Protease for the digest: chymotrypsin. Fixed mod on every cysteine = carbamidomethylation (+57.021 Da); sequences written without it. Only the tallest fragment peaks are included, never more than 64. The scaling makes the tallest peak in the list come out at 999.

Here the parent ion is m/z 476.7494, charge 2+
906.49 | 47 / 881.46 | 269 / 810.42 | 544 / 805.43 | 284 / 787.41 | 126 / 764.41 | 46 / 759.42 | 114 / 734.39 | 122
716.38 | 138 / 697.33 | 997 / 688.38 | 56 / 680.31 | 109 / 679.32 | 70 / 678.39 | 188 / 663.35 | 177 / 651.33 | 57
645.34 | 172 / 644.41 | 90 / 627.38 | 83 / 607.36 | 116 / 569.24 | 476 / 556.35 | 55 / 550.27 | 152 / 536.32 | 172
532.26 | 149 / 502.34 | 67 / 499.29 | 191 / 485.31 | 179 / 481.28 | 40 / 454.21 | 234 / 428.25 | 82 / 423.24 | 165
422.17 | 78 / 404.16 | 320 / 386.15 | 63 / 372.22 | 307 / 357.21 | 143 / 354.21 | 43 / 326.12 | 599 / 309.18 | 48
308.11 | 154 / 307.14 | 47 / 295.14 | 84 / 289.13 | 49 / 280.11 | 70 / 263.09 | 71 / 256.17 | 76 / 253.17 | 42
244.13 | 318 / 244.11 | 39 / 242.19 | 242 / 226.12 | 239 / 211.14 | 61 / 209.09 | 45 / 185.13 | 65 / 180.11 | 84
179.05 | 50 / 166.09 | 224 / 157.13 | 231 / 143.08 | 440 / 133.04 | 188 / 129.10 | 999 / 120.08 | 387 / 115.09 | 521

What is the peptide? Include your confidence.
1) AALKDKCF (99%)

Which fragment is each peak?
166.09 is y1; 326.12 is y2; 454.21 is y3; 569.24 is y4; 697.33 is y5; 810.42 is y6; 881.46 is y7; 143.08 is b2; 256.17 is b3; 499.29 is b5; 627.38 is b6; 787.41 is b7; 308.11 is y2-H2O; 679.32 is y5-H2O; 680.31 is y5-NH3; 481.28 is b5-H2O; 115.09 is a2; 759.42 is a7; 157.13 is internal-AL-CO; 185.13 is internal-AL; 242.19 is internal-LK; 244.13 is internal-KD; 289.13 is internal-KC; 357.21 is internal-LKD; 372.22 is internal-KDK; 404.16 is internal-DKC; 428.25 is internal-ALKD; 485.31 is internal-LKDK; 532.26 is internal-KDKC; 120.08 is immonium F; 133.04 is immonium C(cam)

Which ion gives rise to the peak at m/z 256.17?
The ion b3 gives the peak at m/z 256.17; it corresponds to the first 3 residues (AAL), charge 1+.

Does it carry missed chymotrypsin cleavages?
Uncut after L3; total 1.